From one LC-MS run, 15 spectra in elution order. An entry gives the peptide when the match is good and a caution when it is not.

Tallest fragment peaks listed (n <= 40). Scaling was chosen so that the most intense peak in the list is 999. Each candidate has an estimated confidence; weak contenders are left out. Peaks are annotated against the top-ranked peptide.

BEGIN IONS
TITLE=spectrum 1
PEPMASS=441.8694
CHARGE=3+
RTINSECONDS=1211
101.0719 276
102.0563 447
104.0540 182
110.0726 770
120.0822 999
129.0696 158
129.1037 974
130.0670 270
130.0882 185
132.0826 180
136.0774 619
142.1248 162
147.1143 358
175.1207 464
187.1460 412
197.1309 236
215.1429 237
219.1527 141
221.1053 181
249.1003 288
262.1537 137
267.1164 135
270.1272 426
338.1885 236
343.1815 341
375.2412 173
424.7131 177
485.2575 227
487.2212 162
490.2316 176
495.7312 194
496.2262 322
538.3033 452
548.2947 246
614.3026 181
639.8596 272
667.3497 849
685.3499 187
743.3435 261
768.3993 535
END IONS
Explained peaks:
mz,ion
175.12,y(1) +R
338.19,y(2) +Y
485.26,y(3) +F
614.30,y(4) +E
743.34,y(5) +E
495.73,y(7)-H2O 2+
496.23,y(7)-NH3 2+
102.06,a(1)
101.07,immonium Q
110.07,immonium H
120.08,immonium F
136.08,immonium Y
Candidate: EWQHEEFYR
Reliability: 85%
Other possibilities: nothing close
Mods: none; Elemental formula: C61H78N16O18; Order not shown by the fragments: E1-H4

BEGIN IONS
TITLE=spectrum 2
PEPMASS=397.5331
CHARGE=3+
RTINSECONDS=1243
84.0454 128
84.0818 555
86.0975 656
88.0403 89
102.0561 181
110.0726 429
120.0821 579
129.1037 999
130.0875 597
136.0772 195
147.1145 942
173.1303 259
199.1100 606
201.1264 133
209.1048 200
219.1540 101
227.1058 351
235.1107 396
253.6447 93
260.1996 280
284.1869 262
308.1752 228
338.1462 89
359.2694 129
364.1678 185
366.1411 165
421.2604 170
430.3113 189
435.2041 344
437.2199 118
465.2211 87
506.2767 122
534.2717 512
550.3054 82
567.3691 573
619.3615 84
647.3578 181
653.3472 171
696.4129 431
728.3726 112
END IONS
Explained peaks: no ion series assigned
Candidate: no confident match

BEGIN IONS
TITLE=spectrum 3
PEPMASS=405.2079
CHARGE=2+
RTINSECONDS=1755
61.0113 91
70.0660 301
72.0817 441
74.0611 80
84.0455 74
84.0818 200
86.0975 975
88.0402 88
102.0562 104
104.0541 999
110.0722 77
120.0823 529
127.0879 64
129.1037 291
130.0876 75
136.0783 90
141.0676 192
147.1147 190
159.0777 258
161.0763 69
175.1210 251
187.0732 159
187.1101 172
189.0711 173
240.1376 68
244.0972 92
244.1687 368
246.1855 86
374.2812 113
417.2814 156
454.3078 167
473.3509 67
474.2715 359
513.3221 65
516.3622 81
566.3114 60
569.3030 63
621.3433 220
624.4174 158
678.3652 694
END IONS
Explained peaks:
mz,ion
175.12,y(1) +R
474.27,y(4) +GLE
621.34,y(5) +F
678.37,y(6) +G
189.07,b(2) +MG
161.08,a(2)
84.05,immonium E-H2O
86.10,immonium L/I
102.06,immonium E
104.05,immonium M
120.08,immonium F
Candidate: MGFGLER
Reliability: 95%
Other possibilities: nothing close
Mods: none; Elemental formula: C35H56N10O10S; From protein: Heterogeneous nuclear ribonucleoprotein M (HNRNPM, P52272); Specificity: one end was not made by the enzyme; Order not shown by the fragments: G4-E6

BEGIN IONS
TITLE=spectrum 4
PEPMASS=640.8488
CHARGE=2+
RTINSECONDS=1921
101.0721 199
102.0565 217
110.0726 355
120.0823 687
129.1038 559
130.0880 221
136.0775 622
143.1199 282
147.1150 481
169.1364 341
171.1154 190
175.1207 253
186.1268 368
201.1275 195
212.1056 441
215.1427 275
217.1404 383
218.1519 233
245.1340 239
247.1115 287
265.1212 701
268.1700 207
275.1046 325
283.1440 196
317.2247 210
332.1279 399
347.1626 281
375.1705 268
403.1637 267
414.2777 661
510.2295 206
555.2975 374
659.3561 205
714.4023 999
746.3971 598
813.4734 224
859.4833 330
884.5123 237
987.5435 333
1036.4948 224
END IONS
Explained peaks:
mz,ion
147.12,y(1) +K
317.22,y(3) +AV
714.40,y(6) +PWN
813.47,y(7) +V
884.51,y(8) +A
212.11,b(2) +NP
129.10,y(1)-H2O
130.09,y(1)-NH3
101.07,immonium Q
Candidate: NPGQAVPWNAVK
Reliability: 90%
Other possibilities: nothing close
Mods: none; Elemental formula: C58H89N17O16; From protein: Cell cycle and apoptosis regulator protein 2 (CCAR2, Q8N163); Specificity: one end was not made by the enzyme; Order not shown by the fragments: N1-P2, G3-Q4, P7-N9, A10-V11

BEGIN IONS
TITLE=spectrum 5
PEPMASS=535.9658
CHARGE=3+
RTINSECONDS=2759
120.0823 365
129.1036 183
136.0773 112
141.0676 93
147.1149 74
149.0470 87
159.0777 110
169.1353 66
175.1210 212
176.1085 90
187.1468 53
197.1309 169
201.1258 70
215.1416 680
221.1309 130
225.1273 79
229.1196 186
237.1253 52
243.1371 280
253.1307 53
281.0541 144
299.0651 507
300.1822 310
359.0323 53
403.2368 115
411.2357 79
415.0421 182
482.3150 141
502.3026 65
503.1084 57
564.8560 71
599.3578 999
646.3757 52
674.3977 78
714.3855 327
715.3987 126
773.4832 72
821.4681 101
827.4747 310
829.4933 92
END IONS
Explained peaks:
mz,ion
175.12,y(1) +R
482.32,y(4) +PLP
646.38,y(10) 2+
159.08,a(2)
136.08,immonium Y
Candidate: GEQYLELYKPLPR
Reliability: 40%
Other possibilities: nothing close

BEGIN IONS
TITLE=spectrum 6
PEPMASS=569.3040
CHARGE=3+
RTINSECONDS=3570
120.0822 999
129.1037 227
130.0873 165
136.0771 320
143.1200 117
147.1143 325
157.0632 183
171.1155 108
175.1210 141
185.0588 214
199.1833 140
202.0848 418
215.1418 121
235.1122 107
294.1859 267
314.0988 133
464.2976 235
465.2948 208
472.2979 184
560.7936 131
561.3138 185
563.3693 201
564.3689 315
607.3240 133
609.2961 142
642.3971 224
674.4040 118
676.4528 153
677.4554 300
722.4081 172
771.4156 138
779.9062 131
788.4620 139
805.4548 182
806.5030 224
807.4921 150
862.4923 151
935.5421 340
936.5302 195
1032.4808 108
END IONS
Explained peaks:
mz,ion
147.11,y(1) +K
561.31,y(5)
674.40,y(6) +I
788.46,y(7) +N
722.41,y(13) 2+
779.91,y(14) 2+ +D
1032.48,b(9)
129.10,y(1)-H2O
130.09,y(1)-NH3
771.42,y(7)-NH3
235.11,a(2)
120.08,immonium F
Candidate: FDAERDALNIETAIK
Reliability: 85%
Other possibilities: nothing close
Mods: none; Elemental formula: C74H120N20O26; Specificity: one end was not made by the enzyme; Order not shown by the fragments: A3-L8, E11-I14

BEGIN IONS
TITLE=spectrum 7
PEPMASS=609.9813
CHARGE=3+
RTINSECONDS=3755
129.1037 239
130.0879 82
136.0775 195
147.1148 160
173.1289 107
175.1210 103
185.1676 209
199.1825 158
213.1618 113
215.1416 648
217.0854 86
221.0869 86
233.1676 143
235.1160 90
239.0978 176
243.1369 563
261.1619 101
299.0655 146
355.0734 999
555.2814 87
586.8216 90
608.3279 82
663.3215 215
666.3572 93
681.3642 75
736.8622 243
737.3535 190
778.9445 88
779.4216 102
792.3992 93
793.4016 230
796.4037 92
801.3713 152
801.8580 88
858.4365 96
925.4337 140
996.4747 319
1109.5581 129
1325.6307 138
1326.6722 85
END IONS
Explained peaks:
mz,ion
147.11,y(1) +K
681.36,y(5)
796.40,y(6) +D
925.43,y(7) +E
996.47,y(8) +A
1109.56,y(9) +L
555.28,y(9) 2+
1325.63,y(11) +SE
663.32,y(11) 2+
736.86,y(12) 2+ +F
793.40,y(13) 2+ +L
243.14,b(2) +LE
129.10,y(1)-H2O
130.09,y(1)-NH3
215.14,a(2)
217.09,internal SE
233.17,internal LF-CO
261.16,internal LF
136.08,immonium Y
Candidate: LELFSELAEDKENYK
Reliability: 99%
Other possibilities: nothing close
Mods: none; Elemental formula: C82H126N18O29; From protein: Heat shock protein HSP 90-beta (HSP90AB1, P08238); Specificity: one end was not made by the enzyme; Order not shown by the fragments: L1-E2, S5-E6, K11-Y14

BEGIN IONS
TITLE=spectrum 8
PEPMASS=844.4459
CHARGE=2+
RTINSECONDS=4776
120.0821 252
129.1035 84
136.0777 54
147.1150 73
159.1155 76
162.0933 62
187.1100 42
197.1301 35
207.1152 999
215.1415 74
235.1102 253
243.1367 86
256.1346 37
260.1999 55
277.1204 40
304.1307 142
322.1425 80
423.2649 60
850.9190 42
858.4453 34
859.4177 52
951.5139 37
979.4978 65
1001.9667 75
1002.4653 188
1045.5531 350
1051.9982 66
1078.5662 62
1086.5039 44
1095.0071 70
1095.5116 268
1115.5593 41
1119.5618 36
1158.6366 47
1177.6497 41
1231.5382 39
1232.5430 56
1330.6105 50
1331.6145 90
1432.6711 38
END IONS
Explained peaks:
mz,ion
1045.55,y(9)
1158.64,y(10) +L
243.14,b(2) +LE
215.14,a(2)
120.08,immonium F
Candidate: LEEGTLPFNLAEAQR
Reliability: 50%
Other possibilities: SAYLLYYYDIYLK, probability 5%
Another sequence also explains some of the peaks.

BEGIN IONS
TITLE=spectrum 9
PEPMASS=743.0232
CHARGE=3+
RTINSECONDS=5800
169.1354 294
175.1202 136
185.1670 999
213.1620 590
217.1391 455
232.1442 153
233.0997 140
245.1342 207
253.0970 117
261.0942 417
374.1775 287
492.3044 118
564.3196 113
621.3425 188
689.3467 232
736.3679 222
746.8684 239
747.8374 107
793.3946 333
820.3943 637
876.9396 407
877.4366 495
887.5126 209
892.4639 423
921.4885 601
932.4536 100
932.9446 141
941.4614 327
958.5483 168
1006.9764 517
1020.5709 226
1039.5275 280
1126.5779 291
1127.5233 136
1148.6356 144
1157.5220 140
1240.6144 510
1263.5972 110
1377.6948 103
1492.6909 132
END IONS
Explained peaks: no ion series assigned
Candidate: unknown

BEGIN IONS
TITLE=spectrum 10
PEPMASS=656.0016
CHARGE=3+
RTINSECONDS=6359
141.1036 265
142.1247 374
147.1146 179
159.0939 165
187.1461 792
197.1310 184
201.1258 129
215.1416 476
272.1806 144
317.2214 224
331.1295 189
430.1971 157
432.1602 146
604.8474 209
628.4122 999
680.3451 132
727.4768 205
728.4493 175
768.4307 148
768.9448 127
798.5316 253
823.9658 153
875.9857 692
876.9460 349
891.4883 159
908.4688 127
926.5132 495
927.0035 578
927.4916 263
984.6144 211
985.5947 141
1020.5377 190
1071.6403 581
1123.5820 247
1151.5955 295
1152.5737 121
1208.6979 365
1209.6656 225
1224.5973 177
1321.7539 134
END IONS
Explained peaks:
mz,ion
147.11,y(1) +K
891.49,y(7)
1020.54,y(8) +E
1151.60,y(9) +M
272.18,a(2)
159.09,immonium W
Candidate: IWGEDTLMEYLENPKK
Reliability: 70%
Other possibilities: nothing close

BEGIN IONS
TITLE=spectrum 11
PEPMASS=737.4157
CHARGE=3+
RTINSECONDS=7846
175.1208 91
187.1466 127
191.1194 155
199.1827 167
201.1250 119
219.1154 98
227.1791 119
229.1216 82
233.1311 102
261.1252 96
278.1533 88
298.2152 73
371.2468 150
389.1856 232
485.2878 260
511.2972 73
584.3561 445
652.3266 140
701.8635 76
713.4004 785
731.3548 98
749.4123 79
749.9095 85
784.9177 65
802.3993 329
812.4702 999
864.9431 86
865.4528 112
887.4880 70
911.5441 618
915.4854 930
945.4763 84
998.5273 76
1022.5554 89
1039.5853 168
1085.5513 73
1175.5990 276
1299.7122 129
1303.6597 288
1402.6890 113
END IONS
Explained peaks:
mz,ion
945.48,y(9)
749.41,y(15) 2+
784.92,y(16) 2+ +A
864.94,y(17) 2+ +C(+57.02)
227.18,b(2) +LI
298.22,b(3) +A
713.40,b(7)
199.18,a(2)
749.91,y(15) 2+ isotope
Candidate: LIAAIC(+57.02)AGPTALLAHEIGFGSK
Reliability: 65%
Other possibilities: nothing close

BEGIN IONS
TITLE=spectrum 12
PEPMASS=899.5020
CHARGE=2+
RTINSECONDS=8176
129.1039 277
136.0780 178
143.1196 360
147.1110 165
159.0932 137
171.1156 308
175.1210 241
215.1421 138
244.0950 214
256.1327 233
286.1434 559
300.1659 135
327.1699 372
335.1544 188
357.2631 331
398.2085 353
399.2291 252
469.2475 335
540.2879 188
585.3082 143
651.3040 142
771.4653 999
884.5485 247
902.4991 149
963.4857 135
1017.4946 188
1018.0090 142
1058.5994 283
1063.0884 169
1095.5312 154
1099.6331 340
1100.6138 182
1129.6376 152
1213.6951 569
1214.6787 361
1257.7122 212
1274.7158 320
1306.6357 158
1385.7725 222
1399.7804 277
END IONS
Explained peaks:
mz,ion
175.12,y(1) +R
335.15,y(2) +C(+57.02)
771.47,y(6)
884.55,y(7) +I
1099.63,y(9) +SQ
1213.70,y(10) +N
1399.78,y(11) +W
286.14,b(3) +ADV
399.23,b(4) +L
585.31,b(5) +W
159.09,immonium W
Candidate: ADVLWNSQIPLLIC(+57.02)R
Reliability: 98%
Other possibilities: nothing close
Mods: carbamidomethylation on C14; Elemental formula: C81H132N22O22S; From protein: NEDD8-activating enzyme E1 regulatory subunit (NAE1, Q13564); Specificity: one end was not made by the enzyme; Order not shown by the fragments: A1-V3, S7-Q8, P10-I13

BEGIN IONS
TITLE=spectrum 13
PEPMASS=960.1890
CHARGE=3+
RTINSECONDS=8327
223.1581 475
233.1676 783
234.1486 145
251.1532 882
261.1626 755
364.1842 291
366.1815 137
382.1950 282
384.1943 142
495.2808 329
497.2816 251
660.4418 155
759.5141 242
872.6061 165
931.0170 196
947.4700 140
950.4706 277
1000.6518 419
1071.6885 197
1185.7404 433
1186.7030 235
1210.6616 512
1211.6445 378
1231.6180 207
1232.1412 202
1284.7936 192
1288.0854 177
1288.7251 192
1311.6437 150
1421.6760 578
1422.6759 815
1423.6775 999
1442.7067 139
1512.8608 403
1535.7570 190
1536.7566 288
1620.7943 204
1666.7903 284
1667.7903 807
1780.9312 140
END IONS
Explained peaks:
mz,ion
660.44,y(6)
759.51,y(7) +V
872.61,y(8) +I
1000.65,y(10) +GA
1071.69,y(11) +A
1185.74,y(12) +N
1284.79,y(13) +V
1512.86,y(15) +PM
931.02,y(18) 2+ +PHN
261.16,b(2) +LF
233.17,a(2)
384.19,internal DK(+43.01)P
Candidate: LFLNEDDK(+43.01)PHNPMVNAGAIVVTSLIK
Reliability: 40%
Other possibilities: nothing close

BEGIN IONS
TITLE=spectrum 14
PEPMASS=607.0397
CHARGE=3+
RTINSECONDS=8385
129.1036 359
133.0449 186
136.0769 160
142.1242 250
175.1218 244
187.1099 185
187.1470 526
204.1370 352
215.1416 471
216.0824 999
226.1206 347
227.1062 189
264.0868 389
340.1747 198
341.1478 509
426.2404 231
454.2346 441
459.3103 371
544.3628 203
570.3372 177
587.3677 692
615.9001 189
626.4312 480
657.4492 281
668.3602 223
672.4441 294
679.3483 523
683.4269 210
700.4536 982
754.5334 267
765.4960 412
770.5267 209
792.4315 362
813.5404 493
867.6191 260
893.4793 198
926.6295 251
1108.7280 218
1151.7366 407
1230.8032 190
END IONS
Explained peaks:
mz,ion
175.12,y(1) +R
459.31,y(3) +LK(+43.01)
587.37,y(4) +Q
700.45,y(5) +L
813.54,y(6) +L
926.63,y(7) +I
1151.74,y(9) +PQ
215.14,b(2) +IT
668.36,b(6)
893.48,b(8) +PQ
570.34,y(4)-NH3
683.43,y(5)-NH3
187.15,a(2)
341.15,internal PEN
454.23,internal PENL
679.35,internal PENLPQ
Candidate: ITPENLPQILLQLK(+43.01)R
Reliability: 90%
Other possibilities: nothing close
Mods: carbamylation on K14; Elemental formula: C82H143N23O23; From protein: Matrin-3 (MATR3, P43243); Order not shown by the fragments: I1-T2, P3-L6, P7-Q8, L13-K14

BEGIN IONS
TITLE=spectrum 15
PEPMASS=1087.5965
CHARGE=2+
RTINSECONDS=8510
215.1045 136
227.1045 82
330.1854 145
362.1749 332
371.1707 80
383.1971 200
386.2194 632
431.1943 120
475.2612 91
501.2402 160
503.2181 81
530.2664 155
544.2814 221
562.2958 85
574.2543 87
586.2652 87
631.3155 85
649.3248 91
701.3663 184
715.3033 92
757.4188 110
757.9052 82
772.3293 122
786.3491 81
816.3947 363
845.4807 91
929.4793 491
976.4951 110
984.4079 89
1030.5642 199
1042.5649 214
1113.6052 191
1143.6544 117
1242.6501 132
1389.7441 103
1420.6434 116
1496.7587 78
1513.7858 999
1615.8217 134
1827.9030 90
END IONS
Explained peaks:
mz,ion
845.48,y(8)
1030.56,y(10) +GQ
1143.65,y(11) +L
757.42,y(14) 2+ +PC(+57.02)I
215.10,b(2) +DV
362.17,b(3) +F
475.26,b(4) +L
562.30,b(5) +S
544.28,b(5)-H2O
Candidate: DVFLSVPC(+57.02)ILGQNGISDLVK
Reliability: 90%
Other possibilities: nothing close
Mods: carbamidomethylation on C8; Elemental formula: C97H160N24O30S; From protein: L-lactate dehydrogenase A chain (LDHA, P00338); Specificity: one end was not made by the enzyme; Order not shown by the fragments: D1-V2, P7-I9, G11-Q12, N13-K20

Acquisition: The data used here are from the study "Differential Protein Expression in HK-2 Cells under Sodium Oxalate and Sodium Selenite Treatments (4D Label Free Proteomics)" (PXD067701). In terms of species, the sample is from Homo sapiens. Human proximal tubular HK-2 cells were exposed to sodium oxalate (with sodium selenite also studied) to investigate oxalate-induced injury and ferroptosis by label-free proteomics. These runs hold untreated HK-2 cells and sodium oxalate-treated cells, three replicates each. Experimental condition: strain: HK-2; material: cells. Proteolysis was carried out with trypsin. The fragmentation method was HCD, and the measurements were made on Q Exactive.